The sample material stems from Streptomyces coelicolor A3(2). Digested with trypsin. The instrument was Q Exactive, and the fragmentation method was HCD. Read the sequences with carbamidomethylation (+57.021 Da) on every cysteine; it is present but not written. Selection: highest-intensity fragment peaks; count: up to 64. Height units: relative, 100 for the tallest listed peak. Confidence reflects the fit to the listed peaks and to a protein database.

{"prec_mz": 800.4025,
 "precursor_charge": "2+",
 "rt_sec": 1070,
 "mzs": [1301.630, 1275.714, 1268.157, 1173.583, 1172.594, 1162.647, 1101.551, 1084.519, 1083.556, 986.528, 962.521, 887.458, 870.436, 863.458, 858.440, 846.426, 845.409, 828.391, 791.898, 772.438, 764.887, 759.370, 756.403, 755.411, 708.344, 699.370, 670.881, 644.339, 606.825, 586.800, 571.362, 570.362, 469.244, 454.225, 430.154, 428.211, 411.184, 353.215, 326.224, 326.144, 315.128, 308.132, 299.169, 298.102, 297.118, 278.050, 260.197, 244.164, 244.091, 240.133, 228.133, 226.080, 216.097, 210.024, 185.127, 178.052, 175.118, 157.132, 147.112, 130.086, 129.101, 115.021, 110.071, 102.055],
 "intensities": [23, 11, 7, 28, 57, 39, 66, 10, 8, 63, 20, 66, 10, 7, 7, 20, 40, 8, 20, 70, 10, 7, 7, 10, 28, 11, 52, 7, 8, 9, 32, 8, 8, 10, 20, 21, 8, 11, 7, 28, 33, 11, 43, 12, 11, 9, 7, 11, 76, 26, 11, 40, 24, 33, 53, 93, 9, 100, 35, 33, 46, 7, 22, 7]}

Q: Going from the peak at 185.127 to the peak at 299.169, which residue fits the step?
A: The residue mass of asparagine (N) is 114.043, which matches the gap of 114.042.

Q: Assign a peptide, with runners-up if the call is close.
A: ALNEADVDNNRGALK
Certainty: 99%
Competing matches: none found

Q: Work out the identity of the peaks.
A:
102.055 Imm-E
129.101 y(1)-H2O
130.086 y(1)-NH3
147.112 y(1)
157.132 a(2)
185.127 b(2)
216.097 int. NE-CO
226.080 int. NE-H2O
228.133 int. LN
244.091 int. NE
260.197 y(2)
297.118 int. NEA-H2O
299.169 b(3)
315.128 int. NEA
411.184 b(4)-NH3
428.211 b(4)
430.154 int. NEAD
586.800 y(11)++
708.344 y(13)++
755.411 y(7)-NH3
764.887 y(14)++
772.438 y(7)
870.436 y(8)-NH3
887.458 y(8)
986.528 y(9)
1083.556 y(10)-H2O
1101.551 y(10)
1172.594 y(11)
1301.630 y(12)
Likely co-fragmented peptide: TSHITVVVSSKEGTR/2 at m/z 800.93, with y(1) 175.118, b(3) 326.144, y(8) 863.458, y(9) 962.521, y(12) 1275.714